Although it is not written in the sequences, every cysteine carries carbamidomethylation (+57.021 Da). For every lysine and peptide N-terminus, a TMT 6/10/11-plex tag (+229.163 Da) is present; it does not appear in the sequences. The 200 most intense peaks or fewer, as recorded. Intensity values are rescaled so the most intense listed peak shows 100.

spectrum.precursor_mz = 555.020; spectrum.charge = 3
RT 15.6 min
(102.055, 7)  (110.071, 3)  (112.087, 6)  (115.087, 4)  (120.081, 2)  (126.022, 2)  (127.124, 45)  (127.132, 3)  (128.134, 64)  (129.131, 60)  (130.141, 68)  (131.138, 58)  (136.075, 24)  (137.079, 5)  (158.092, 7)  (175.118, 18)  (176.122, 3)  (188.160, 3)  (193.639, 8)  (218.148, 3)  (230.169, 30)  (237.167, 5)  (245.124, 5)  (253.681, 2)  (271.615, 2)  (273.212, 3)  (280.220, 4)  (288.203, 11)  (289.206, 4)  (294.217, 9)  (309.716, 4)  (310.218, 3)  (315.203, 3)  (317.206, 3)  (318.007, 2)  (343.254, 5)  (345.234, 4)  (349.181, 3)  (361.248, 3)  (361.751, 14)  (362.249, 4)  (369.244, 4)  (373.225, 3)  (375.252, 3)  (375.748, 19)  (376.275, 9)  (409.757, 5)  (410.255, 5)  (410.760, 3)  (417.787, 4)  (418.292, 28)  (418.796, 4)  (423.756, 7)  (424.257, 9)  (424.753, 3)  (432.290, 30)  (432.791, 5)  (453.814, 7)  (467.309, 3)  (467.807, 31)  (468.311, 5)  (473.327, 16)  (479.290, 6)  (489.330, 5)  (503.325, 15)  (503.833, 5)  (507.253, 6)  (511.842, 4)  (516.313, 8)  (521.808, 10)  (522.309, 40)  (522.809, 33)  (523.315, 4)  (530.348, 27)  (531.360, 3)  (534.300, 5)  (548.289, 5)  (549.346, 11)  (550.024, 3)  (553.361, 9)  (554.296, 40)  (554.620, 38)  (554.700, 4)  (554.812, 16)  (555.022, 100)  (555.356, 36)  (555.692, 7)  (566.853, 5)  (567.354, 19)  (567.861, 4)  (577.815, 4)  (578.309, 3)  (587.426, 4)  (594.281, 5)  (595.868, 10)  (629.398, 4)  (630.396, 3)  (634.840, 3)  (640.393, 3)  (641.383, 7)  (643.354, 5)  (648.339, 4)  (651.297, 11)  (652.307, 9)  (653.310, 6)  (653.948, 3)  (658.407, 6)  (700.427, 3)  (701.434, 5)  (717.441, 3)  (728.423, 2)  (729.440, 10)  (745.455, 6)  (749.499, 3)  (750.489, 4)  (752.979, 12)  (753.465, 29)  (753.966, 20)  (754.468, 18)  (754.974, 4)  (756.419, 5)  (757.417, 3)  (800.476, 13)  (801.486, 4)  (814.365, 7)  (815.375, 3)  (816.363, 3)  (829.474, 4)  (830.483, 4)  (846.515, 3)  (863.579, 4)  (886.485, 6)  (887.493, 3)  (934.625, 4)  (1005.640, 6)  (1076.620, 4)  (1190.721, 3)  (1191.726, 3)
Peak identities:
376.275  y1 +K
473.327  y2 +P
237.167  y2 2+
530.348  y3 +G
658.407  y4 +Q
729.440  y5 +A
800.476  y6 +A
1076.620  y8 +YI
587.426  b1 +K
294.217  b1 2+
750.489  b2 +Y
375.748  b2 2+
863.579  b3 +I
432.290  b3 2+
467.807  b4 2+ +A
1005.640  b5 +A
503.325  b5 2+
567.354  b6 2+ +Q
1190.721  b7 +G
595.868  b7 2+
640.393  y4-H2O
641.383  y4-NH3
549.346  precursor-NH3 3+
555.022  precursor 3+
136.075  imm Y
230.169  cleaved tag
127.124  reporter ion
127.132  reporter ion
128.134  reporter ion
129.131  reporter ion
130.141  reporter ion
131.138  reporter ion
137.079  imm Y iso1
432.791  b3 2+ iso1
468.311  b4 2+ iso1
555.356  precursor 3+ iso1
555.692  precursor 3+ iso2
567.861  b6 2+ iso1
801.486  y6 iso1
1191.726  b7 iso1
Sequences that fit:
1. KYIAAQGPK | confident, 99%
Modifications: only the fixed ones | Matched intensity: 53% | Bond coverage: 8 of 8 | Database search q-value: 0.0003 | Precursor neutral mass: 1662.038 Da | Stretches of unproven order: none
Likely also present: RFLAEYGSGTSSR (3+), giving y1 175.118, y3 349.181, y5 507.253, y6 594.281, y8 814.365

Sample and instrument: Sample origin: Gallus gallus. The study examines how reticuloendotheliosis virus infection changes the proteome of the chicken bursa of Fabricius over time. Uninfected control chickens were compared with chickens 7, 14, 21 and 28 days after intraperitoneal infection, three chickens per group, using TMT labelling with all groups pooled in each multiplexed set. Bursa ground in liquid nitrogen, TCA/acetone precipitation, SDS lysis, trypsin digestion, TMT labelling and pooling, high-pH reversed-phase fractionation into 6 fractions; nanoLC (EASY-nLC 1000) Q Exactive Plus DDA. Recorded for this sample: strain: specific-pathogen-free chicken; material: bursa of Fabricius; fraction: 8. Protease: trypsin. Measured on Q Exactive Plus (HCD).